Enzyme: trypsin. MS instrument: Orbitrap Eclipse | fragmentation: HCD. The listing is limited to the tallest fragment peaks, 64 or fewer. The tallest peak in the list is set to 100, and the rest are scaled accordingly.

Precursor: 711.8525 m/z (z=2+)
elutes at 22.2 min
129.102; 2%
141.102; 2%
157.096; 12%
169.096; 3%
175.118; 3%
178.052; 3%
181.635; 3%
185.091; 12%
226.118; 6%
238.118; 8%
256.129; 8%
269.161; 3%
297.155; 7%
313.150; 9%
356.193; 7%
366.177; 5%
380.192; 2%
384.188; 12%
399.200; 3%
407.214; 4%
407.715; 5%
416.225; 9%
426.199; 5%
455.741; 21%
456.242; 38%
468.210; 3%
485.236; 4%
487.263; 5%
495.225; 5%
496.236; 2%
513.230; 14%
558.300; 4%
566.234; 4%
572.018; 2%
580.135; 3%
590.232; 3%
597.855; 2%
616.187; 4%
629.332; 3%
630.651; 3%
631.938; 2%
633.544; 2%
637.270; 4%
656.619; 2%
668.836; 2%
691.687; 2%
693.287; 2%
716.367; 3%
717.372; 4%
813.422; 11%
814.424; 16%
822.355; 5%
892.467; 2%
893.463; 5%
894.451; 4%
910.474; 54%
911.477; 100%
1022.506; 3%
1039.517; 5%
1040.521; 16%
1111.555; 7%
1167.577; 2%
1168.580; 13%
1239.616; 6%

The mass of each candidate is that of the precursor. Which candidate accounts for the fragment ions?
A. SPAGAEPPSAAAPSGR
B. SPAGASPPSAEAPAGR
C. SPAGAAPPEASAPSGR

A fits best. Number of matched b and y ions: 17 for A, 7 for B and 9 for C.

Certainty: very high, 99%
Peaks accounted for: 141.102 is int. PA-CO, 157.096 is a2+, 169.096 is int. PA, 175.118 is y1+, 185.091 is b2+, 226.118 is int. PAG, 238.118 is b3-H2O+, 256.129 is b3+, 297.155 is int. PAGA, 313.150 is b4+, 356.193 is a5+, 366.177 is b5-H2O+, 384.188 is b5+, 399.200 is y4-NH3+, 407.214 is y9++, 416.225 is y4+, 426.199 is int. PAGAE, 455.741 is y10++, 485.236 is a6+, 487.263 is y5+, 495.225 is b6-H2O+, 513.230 is b6+, 558.300 is y6+, 629.332 is y7+, 716.367 is y8+, 813.422 is y9+, 892.467 is y10-H2O+, 910.474 is y10+, 1039.517 is y11+, 1167.577 is y13+